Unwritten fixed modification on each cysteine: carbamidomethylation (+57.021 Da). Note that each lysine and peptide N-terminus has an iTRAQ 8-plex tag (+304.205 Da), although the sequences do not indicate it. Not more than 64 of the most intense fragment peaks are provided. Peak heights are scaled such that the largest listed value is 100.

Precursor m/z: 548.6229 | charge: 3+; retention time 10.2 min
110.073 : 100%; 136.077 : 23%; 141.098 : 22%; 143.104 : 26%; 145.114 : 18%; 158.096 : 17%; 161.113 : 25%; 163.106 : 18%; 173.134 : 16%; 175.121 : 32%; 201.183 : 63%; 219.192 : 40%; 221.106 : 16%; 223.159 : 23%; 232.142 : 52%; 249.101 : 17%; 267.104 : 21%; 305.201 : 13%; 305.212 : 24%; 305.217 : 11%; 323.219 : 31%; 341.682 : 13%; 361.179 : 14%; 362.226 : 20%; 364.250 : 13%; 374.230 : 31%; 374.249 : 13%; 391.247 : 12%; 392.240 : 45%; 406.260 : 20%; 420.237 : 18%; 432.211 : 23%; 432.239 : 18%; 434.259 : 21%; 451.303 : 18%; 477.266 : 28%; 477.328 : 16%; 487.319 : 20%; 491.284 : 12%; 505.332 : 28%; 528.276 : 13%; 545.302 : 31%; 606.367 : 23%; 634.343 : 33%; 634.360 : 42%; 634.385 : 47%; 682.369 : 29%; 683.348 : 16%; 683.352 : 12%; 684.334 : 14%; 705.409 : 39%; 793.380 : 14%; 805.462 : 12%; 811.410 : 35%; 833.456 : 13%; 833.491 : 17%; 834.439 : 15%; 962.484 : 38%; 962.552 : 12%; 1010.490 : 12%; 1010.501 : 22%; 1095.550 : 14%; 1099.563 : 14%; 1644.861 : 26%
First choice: SLEAQEHLAEGR, probability 99%
Chemical formula: C62[13C]7H114N21[15N]O24; Precursor error: -6.9 ppm; Share of listed intensity explained: 41%; Bonds covered: 10 of 11; Residues the ladder does not order: L8-A9
Peaks accounted for: y1 175.121 | y2 232.142 | y3 361.179 | y5 545.302 | y6 682.369 | y6^2 341.682 | y7 811.410 | y9 1010.501 | b1 392.240 | b2 505.332 | b3 634.360 | b4 705.409 | b5 833.456 | b7 1099.563 | y5-NH3 528.276 | y7-H2O 793.380 | b2-H2O 487.319 | a1 364.250 | a2 477.328 | a3 606.367 | immonium H 110.073 | whole tag 305.212

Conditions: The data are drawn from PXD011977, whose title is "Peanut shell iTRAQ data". Biological source: Arachis hypogaea. The sample: run type: fraction series; material: shell; extract: high-pH reversed-phase peptide fraction; itraq channels: mixed treatment conditions. Protease used: trypsin. Mass spectrometer: TripleTOF 5600.